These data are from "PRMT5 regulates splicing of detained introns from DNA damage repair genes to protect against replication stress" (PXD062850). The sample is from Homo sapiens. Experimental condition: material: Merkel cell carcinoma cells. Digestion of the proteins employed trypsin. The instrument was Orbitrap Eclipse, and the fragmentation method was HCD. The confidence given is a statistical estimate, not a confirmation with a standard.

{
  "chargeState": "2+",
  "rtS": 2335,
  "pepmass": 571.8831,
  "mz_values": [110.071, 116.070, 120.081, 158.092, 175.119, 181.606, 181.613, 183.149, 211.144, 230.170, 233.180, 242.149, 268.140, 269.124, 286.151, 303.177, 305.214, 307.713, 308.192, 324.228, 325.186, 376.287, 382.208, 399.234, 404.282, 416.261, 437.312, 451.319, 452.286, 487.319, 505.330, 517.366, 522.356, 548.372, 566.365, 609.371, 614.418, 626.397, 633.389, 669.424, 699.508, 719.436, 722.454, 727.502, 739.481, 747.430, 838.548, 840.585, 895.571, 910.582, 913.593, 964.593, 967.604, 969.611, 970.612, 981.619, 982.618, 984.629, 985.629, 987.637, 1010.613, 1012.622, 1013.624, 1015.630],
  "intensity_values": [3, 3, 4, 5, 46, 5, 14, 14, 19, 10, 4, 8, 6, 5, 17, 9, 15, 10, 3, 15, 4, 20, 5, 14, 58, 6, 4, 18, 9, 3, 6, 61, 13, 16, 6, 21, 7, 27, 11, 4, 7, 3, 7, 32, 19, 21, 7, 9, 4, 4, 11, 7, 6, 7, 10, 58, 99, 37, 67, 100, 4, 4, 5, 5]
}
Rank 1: (tmtpro)-VLPIIQR
Confidence in the match: 99%
Modified residues: a TMTpro tag on the N-terminus | Calculated monoisotopic mass: 1141.7508 Da | Precursor mass error: +0.8 ppm | Cleavages seen: 6 of 6 | From protein: Histone-lysine N-methyltransferase SETD2 (SETD2, Q9BYW2) | Residues: 1820-1826 | Residues whose order the peaks leave open: none
Peak annotations:
ion	m/z
y1-NH3	158.09
y1	175.12
y2-NH3	286.15
y2	303.18
intact tag	305.21
internal-LPI	324.23
a1	376.29
y3-NH3	399.23
b1	404.28
y3	416.26
internal-LPII	437.31
internal-PIIQ	452.29
b2	517.37
y5-NH3	609.37
b3	614.42
y5	626.40
a4	699.51
y6-NH3	722.45
b4	727.50
y6	739.48
b5	840.59